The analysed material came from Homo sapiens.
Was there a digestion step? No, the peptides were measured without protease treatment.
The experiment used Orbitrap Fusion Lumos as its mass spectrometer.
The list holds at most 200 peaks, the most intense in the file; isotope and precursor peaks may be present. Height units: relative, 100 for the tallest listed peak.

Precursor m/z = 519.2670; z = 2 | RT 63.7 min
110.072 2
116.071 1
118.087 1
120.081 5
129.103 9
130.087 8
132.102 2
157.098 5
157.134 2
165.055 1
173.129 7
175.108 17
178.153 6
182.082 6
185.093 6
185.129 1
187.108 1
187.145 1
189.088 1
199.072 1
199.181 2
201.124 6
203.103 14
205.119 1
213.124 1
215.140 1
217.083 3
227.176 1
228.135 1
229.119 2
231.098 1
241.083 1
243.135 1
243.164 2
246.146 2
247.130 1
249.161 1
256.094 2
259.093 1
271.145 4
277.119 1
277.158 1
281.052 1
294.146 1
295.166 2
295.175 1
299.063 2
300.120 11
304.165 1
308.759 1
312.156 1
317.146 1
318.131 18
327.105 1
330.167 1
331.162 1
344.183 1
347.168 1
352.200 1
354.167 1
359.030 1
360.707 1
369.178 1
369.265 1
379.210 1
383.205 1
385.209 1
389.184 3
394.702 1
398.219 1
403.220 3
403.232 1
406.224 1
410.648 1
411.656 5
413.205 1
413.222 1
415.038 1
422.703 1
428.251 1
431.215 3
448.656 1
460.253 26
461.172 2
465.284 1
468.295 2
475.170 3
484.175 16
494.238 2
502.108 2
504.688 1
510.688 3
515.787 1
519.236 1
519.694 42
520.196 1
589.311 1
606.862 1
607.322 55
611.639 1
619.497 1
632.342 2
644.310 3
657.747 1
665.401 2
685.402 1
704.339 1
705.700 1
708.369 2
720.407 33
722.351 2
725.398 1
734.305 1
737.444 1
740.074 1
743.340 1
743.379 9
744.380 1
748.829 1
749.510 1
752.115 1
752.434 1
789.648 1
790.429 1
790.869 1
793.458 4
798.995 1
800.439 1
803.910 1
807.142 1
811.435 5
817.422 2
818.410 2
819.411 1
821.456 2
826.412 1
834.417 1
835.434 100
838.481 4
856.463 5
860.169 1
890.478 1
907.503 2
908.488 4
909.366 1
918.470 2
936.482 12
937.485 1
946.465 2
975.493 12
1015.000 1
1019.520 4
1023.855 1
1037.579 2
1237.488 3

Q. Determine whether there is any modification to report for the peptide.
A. The answer is no.

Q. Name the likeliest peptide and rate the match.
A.
1) TTDLFGRDL (confidence 99%)

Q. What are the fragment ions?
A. [(132.102, "y1 +L"), (247.130, "y2 +D"), (403.232, "y3 +R"), (460.253, "y4 +G"), (607.322, "y5 +F"), (304.165, "y5 2+"), (720.407, "y6 +L"), (360.707, "y6 2+"), (835.434, "y7 +D"), (936.482, "y8 +T"), (203.103, "b2 +TT"), (318.131, "b3 +D"), (431.215, "b4 +L"), (229.119, "y2-H2O"), (589.311, "y5-H2O"), (817.422, "y7-H2O"), (818.410, "y7-NH3"), (918.470, "y8-H2O"), (185.093, "b2-H2O"), (300.120, "b3-H2O"), (413.205, "b4-H2O"), (175.108, "a2"), (403.220, "a4"), (189.088, "int. TD-CO"), (199.072, "int. TD-H2O"), (217.083, "int. TD"), (312.156, "int. TDL-H2O"), (330.167, "int. TDL"), (120.081, "Imm-F"), (819.411, "y7-NH3 isotope"), (937.485, "y8 isotope")]
Further peaks fit a co-eluting peptide: SLLTHIQNL/2 at m/z 519.80, with b2 201.124, y2 246.146, b6 665.401, y6 725.398, b7 793.458, y7 838.481, b8 907.503